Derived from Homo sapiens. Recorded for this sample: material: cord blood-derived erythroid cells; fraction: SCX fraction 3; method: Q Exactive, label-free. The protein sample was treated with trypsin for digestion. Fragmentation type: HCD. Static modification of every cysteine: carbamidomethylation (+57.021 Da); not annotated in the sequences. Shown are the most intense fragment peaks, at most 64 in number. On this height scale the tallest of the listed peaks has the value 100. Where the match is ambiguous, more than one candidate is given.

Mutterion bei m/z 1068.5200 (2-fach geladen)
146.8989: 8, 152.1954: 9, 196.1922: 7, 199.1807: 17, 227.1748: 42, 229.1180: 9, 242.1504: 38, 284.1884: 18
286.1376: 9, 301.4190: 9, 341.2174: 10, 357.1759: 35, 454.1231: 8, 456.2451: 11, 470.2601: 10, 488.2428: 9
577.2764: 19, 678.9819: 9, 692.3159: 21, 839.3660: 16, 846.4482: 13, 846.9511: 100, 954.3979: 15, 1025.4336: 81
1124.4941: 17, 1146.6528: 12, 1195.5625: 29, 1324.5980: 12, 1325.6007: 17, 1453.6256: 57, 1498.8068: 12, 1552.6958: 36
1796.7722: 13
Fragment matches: {"y(4)": 577.28, "y(6) +FD": 839.37, "y(7) +D": 954.40, "y(8) +A": 1025.43, "y(9) +V": 1124.49, "y(11) +EA": 1324.60, "y(12) +E": 1453.63, "y(13) +V": 1552.70, "b(2) +IL": 227.17, "a(2)": 199.18, "internal LD": 229.12, "internal AVA": 242.15, "internal VAD": 286.14, "internal LDQ": 357.18, "internal LDQV": 456.25, "internal LLDQ": 470.26, "y(11) isotope": 1325.60}
Proposed sequence: ILLDQVEEAVADFDECIR via the M+1 peak (90%)
Formula: C92H147N23O33S | Share of listed intensity explained: 61% | Bond coverage: 9 of 17 | Protein: Mitochondrial import receptor subunit TOM70 (TOMM70, O94826) | Taxon: Homo sapiens | Observed mass: 2135.025 Da (M+1 peak)